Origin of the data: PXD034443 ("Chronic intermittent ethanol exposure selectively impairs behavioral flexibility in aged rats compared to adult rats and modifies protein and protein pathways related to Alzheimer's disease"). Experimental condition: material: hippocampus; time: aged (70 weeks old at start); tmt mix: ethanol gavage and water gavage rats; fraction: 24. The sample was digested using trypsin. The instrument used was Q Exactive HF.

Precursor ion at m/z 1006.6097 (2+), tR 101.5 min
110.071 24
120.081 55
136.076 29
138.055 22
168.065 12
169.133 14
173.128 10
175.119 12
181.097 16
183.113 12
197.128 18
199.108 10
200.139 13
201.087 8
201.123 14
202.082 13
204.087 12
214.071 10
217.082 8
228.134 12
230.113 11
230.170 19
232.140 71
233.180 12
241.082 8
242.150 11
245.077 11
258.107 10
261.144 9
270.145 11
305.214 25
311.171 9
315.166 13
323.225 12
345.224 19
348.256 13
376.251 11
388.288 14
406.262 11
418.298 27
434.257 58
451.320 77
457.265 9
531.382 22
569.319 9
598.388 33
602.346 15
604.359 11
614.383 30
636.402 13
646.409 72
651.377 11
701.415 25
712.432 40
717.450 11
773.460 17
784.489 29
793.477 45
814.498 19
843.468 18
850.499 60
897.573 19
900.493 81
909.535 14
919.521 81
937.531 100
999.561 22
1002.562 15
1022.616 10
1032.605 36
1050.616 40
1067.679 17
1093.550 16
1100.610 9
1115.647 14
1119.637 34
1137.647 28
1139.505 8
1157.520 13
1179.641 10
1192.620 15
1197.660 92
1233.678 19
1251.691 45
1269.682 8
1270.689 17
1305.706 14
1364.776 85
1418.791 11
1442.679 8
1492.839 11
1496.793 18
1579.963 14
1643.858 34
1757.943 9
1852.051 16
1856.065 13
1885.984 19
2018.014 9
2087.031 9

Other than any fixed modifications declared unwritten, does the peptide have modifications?
Yes, list a TMTpro tag on the N-terminus and a TMTpro tag on K13.

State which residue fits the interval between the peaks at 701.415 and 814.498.
The separation is 113.083, consistent with leucine or isoleucine (L/I) at residue mass 113.084.

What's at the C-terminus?
K (lysine).

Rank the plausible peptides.
- [+304.2071]-EPAVLMGILGIYK[+304.2071]	99%

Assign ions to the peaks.
136.076  imm. Y
305.214  intact tag
406.262  a1
434.257  b1
451.320  y1
602.346  b3
614.383  y2
701.415  b4
784.489  y4
814.498  b5
897.573  y5
1002.562  b7
1067.679  y7
1115.647  b8
Likely interfering peptide: [+304.2071]-LLDFGSLSNLQVTQPTVGMNFK[+304.2071], 3+, precursor 1006.56. Ions: b2 531.382, y2 598.388, b3 646.409, y3 712.432, b4 793.477, y4 843.468, b5 850.499, y5 900.493, b6 937.531, y6 999.561, b7 1050.616, y7 1100.610, b8 1137.647, y8 1197.660, b9 1251.691, b10 1364.776, b11 1492.839